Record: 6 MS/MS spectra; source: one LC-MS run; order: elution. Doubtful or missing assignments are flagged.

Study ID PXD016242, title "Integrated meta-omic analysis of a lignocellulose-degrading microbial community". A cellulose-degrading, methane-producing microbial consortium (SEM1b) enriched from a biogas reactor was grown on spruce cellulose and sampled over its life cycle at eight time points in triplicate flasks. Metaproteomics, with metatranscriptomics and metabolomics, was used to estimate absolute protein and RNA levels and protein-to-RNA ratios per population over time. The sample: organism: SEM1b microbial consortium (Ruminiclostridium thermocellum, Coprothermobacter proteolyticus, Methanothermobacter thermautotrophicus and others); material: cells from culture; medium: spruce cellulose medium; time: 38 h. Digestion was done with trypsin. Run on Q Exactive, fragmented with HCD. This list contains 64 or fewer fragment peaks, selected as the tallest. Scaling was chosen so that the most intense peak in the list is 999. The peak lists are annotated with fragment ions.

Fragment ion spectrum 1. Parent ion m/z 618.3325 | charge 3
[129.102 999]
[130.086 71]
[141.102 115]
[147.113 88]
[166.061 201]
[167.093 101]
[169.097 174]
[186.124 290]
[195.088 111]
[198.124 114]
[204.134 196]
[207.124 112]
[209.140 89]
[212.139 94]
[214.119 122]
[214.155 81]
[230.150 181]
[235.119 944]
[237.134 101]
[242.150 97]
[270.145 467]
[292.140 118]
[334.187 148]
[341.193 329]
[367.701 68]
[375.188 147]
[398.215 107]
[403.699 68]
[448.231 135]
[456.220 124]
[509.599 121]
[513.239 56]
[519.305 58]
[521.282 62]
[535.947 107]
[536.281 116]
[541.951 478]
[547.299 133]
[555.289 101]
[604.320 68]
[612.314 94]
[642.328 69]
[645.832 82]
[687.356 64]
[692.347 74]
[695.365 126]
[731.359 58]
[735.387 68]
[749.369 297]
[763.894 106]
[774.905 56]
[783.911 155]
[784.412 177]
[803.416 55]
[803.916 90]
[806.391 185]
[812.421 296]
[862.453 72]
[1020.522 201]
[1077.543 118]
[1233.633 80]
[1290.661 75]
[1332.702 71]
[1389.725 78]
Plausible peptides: no confident match

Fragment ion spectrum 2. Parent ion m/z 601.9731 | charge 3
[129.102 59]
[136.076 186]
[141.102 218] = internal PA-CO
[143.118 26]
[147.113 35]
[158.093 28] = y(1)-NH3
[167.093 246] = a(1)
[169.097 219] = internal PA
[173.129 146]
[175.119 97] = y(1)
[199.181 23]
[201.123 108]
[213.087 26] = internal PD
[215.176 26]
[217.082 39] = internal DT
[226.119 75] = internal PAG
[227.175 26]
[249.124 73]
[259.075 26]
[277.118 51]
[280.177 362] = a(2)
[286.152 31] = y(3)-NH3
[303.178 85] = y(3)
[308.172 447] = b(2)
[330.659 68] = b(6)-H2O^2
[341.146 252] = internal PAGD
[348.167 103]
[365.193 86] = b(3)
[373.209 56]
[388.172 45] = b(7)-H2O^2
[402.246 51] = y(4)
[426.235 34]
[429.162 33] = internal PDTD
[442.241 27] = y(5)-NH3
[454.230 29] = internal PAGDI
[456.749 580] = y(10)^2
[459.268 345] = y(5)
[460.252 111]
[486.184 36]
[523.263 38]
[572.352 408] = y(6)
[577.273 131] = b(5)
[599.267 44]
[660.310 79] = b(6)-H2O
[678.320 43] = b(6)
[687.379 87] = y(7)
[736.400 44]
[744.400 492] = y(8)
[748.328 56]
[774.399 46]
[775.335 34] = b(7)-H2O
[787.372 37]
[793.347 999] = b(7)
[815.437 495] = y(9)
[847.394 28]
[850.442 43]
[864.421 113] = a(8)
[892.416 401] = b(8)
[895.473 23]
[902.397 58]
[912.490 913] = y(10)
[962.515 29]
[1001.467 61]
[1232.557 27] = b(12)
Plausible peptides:
  (cam)-HIGPDTDVPAGDIGVGAR | 45%
  H(cam)IGPDTDVPAGDIGVGAR | 25%
Too few site-determining ions to place the modification firmly.

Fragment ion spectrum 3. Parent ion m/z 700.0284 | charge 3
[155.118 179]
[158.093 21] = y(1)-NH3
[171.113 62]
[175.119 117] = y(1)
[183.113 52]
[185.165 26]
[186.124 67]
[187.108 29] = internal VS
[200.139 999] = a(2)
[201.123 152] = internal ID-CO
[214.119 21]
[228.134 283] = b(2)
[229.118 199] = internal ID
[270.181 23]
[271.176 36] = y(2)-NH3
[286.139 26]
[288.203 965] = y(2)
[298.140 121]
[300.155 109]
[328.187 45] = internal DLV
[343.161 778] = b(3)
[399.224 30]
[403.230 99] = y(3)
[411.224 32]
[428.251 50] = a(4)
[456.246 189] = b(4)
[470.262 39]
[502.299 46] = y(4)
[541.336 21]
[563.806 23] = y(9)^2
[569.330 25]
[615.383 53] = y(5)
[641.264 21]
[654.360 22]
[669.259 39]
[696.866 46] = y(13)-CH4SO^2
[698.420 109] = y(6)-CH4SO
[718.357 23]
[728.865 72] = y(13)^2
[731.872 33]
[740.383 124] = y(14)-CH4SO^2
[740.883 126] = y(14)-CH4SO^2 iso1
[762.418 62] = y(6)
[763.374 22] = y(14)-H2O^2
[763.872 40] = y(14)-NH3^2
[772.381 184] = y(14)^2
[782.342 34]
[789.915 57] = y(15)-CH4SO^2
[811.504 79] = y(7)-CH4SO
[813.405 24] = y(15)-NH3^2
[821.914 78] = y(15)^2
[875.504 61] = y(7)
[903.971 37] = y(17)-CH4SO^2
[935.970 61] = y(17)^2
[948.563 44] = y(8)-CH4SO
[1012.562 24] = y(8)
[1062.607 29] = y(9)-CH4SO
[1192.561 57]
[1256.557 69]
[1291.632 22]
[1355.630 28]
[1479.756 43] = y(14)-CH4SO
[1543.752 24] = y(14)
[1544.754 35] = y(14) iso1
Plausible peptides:
  (cam)-GIDLVSGGTDNHLM(ox)LVDLR | 75%

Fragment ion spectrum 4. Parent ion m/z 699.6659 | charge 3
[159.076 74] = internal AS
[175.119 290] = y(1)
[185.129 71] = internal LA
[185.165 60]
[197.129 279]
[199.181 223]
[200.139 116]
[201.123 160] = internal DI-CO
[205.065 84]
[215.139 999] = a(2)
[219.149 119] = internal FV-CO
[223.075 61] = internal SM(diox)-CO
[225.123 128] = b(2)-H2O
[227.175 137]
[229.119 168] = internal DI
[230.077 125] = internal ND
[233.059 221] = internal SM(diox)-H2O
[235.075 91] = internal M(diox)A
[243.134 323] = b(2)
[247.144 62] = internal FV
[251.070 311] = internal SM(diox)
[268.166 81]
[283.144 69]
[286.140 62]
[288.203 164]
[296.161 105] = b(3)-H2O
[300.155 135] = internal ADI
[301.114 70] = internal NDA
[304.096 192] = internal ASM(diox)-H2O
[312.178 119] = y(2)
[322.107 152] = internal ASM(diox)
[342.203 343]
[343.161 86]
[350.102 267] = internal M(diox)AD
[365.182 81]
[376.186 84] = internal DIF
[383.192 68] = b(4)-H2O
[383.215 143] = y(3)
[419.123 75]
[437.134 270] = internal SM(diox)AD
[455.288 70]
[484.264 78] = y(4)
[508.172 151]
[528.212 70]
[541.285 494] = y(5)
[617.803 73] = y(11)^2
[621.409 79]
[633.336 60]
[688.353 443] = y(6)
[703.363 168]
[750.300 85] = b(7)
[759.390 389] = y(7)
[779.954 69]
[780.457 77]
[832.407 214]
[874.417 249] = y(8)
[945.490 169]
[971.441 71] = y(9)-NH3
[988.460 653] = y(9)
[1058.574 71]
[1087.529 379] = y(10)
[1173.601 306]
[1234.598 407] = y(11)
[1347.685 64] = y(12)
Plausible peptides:
  ELASM(diox)ADIFVNDAFGTAHR | 85%
Mass error: +6.0 ppm
Source protein: Phosphoglycerate kinase (pgk, L7VTZ3)

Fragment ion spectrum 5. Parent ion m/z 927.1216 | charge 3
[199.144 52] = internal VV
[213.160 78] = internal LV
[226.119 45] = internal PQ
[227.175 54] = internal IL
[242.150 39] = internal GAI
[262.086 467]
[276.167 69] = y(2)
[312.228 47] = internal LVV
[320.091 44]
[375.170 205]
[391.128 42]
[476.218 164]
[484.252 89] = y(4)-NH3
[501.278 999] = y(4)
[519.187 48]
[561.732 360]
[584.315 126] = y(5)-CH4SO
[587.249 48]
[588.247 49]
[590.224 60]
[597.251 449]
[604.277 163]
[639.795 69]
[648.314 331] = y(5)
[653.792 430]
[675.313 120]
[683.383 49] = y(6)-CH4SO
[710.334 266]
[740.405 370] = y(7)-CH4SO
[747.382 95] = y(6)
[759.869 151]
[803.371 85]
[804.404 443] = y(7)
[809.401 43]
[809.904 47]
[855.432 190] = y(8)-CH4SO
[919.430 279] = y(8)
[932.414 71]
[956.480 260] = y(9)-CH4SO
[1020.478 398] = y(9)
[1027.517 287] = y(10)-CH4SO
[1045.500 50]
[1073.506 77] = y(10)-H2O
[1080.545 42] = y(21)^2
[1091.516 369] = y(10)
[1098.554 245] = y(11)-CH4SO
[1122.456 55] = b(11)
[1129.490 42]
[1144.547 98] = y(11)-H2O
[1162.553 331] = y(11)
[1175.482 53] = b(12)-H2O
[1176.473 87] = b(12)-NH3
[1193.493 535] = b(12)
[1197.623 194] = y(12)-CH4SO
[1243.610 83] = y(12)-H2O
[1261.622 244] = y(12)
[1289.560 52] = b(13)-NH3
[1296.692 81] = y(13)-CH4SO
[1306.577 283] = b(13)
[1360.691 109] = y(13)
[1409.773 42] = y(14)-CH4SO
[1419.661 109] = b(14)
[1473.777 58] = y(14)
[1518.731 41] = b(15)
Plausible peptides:
  NM(diox)ITGAAQMDGAILVVAATDGVM(ox)PQTR | 55%
  NMITGAAQM(diox)DGAILVVAATDGVM(ox)PQTR | 30%
Too few site-determining ions to place the modification firmly.
Source protein: Elongation factor Tu (tuf, B5Y989)

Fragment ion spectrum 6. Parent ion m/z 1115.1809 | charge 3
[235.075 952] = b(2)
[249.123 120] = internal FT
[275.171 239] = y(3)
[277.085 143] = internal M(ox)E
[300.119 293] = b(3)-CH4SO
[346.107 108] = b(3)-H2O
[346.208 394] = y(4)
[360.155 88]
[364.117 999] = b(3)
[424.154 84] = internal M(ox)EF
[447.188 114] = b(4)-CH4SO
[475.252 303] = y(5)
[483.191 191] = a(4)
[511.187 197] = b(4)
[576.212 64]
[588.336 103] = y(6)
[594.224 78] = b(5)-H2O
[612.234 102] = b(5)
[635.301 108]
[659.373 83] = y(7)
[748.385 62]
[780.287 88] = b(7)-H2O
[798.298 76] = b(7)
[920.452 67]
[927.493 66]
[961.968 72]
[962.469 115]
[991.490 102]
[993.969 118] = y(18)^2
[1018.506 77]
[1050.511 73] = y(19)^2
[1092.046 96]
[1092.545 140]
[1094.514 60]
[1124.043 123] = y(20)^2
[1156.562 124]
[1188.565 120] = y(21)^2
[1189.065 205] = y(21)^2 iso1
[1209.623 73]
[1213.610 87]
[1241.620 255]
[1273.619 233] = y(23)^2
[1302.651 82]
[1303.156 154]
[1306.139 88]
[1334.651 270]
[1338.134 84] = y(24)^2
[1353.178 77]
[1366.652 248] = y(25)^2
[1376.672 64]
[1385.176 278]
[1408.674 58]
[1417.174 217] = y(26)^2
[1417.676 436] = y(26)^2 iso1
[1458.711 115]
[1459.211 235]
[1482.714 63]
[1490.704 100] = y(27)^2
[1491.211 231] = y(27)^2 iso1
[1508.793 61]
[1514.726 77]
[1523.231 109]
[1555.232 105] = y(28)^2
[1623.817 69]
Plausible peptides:
  SM(ox)EFTGEGLEFLTMDDRFTIANM(diox)AIEAGAK | 45%
  SM(ox)EFTGEGLEFLTM(diox)DDRFTIANMAIEAGAK | 40%
Too few site-determining ions to place the modification firmly.
Source protein: 3-isopropylmalate dehydratase large subunit (leuC, L7VPK0)